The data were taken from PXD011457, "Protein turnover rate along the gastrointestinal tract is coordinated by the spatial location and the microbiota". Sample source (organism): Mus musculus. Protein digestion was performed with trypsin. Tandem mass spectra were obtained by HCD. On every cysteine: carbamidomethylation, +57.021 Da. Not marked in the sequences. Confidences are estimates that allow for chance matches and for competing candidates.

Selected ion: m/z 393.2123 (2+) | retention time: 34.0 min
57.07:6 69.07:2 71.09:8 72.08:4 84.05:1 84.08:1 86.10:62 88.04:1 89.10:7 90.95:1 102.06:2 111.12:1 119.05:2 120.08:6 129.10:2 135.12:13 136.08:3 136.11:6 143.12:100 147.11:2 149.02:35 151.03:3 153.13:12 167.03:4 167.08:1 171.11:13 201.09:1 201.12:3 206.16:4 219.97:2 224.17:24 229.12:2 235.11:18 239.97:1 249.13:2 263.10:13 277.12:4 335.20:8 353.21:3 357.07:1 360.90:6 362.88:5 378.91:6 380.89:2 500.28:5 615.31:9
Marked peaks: 153.13 y1+ | 224.17 y2+ | 353.21 y3+ | 500.28 y4+ | 615.31 y5+ | 171.11 b2+ | 135.12 y1-H2O+ | 136.11 y1-NH3+ | 206.16 y2-H2O+ | 335.20 y3-H2O+ | 143.12 a2+ | 201.09 int(EA) | 201.12 int(LD-CO) | 229.12 int(LD) | 235.11 int(DF-CO) | 249.13 int(FE-CO) | 263.10 int(DF) | 277.12 int(FE) | 84.05 imm. E-H2O | 86.10 imm. L/I | 88.04 imm. D | 102.06 imm. E | 120.08 imm. F
Matches:
1) GLDFEAK[Label:13C(6)] - 0.99
Modified residues: a heavy SILAC label on K7; Calculated monoisotopic mass: 784.4062 Da; Error: +4.8 ppm; Share of listed intensity explained: 75%; Bonds covered: 5 of 6; Protein match: Cadherin-1 (Cdh1, P09803); Residues: 443-449; Protein's organism: Mus musculus